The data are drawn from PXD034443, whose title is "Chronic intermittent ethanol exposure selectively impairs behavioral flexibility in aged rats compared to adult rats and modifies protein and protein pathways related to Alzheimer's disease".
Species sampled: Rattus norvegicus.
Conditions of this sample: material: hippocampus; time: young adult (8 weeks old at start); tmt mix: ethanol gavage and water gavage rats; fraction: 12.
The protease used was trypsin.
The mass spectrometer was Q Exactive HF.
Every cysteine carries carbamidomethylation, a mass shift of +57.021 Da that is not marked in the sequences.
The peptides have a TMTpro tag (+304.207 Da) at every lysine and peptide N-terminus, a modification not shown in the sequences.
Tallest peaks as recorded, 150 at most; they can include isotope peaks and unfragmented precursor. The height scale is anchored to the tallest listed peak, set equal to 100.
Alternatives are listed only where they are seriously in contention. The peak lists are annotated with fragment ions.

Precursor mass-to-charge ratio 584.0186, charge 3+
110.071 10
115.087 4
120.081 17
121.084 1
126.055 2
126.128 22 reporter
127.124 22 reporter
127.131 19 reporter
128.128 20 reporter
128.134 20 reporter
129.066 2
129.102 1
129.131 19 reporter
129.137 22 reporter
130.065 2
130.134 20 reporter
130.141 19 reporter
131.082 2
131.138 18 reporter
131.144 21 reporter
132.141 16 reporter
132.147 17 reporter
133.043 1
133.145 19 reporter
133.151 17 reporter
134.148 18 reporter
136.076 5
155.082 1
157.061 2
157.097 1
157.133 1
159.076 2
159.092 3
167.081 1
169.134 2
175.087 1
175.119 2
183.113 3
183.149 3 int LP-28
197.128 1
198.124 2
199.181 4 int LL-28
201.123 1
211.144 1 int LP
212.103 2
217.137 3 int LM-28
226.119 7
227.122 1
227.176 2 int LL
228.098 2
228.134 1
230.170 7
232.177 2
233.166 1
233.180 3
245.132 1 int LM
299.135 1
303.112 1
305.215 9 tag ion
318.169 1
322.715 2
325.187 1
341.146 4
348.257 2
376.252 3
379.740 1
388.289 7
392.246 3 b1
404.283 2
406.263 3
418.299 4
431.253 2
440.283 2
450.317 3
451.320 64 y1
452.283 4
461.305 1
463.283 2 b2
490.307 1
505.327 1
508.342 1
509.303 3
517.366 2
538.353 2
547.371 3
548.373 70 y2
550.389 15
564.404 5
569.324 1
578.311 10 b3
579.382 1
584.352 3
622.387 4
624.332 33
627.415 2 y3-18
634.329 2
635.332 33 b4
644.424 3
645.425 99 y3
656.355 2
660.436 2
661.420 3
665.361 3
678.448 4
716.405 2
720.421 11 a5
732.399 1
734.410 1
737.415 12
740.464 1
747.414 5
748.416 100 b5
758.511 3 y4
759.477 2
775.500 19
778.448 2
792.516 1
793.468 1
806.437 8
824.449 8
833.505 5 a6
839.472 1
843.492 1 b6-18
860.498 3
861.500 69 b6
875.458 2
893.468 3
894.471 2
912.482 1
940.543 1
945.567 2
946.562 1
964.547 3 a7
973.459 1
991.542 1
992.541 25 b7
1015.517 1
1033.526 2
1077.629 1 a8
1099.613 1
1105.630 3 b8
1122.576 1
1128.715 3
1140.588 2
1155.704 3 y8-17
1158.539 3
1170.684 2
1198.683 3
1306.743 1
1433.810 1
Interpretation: SAN[Deamidated]GLLMLPPK [0.99]
PTMs: deamidation on N3
Chemical formula: C67[13C]14H138N14[15N]4O21S
Bonds covered: 10 of 10
Organism: Rattus norvegicus
Precursor neutral mass: 1749.034 Da
Order not fixed by the main ion series: none